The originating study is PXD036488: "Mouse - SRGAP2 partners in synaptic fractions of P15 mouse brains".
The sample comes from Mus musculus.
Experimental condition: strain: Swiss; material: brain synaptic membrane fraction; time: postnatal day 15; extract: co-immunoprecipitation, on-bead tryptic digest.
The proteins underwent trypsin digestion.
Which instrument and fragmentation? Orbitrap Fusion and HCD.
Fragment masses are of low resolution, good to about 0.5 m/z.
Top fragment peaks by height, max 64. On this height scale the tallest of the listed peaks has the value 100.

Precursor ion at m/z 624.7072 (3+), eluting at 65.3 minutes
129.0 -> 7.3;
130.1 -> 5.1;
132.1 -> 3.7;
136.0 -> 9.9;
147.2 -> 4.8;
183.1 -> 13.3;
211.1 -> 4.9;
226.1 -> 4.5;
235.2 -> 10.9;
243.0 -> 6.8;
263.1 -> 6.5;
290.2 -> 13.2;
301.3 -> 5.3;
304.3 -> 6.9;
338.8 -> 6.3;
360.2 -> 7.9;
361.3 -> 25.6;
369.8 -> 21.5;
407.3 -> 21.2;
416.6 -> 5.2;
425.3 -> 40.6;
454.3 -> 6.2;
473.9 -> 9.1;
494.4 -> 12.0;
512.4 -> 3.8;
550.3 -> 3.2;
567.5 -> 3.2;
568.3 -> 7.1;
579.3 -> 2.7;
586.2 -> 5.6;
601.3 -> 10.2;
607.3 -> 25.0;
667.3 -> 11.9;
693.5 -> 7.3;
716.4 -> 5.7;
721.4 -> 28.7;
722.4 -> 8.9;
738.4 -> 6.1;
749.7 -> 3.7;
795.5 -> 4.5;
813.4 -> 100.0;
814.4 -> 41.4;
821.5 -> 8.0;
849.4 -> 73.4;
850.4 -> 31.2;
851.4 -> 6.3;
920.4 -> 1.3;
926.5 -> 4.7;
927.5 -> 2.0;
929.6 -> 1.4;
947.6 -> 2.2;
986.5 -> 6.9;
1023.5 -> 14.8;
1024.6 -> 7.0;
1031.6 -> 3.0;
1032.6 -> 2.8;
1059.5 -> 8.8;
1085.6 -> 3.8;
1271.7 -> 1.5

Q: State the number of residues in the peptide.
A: A total of 16 residues.

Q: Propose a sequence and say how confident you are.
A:
- (pyro)-QLRLINQPLPDLKNVK | 99%

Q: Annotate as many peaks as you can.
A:
y1-H2O: 129.0
y1: 147.2
y5²⁺: 301.3
b5²⁺: 304.3
y3: 360.2
b6²⁺: 361.3
y7²⁺: 407.3
b7²⁺: 425.3
b8²⁺: 473.9
b4: 494.4
y9²⁺: 512.4
y5: 601.3
b5: 607.3
y6: 716.4
b6: 721.4
b6 M+1: 722.4
y7-H2O: 795.5
y7: 813.4
y7 M+1: 814.4
a7: 821.5
b7: 849.4
b7 M+1: 850.4
y8: 926.5
y8 M+1: 927.5
y9: 1023.5
y9 M+1: 1024.6
b9: 1059.5
b11: 1271.7

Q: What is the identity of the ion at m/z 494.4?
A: The ion at m/z 494.4 is b4, corresponding to the first 4 residues (QLRL), charge 1+.

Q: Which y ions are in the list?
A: y1, y3, y5, y6, y7, y8 and y9.

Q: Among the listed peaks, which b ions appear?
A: b4, b5, b6, b7, b8, b9 and b11.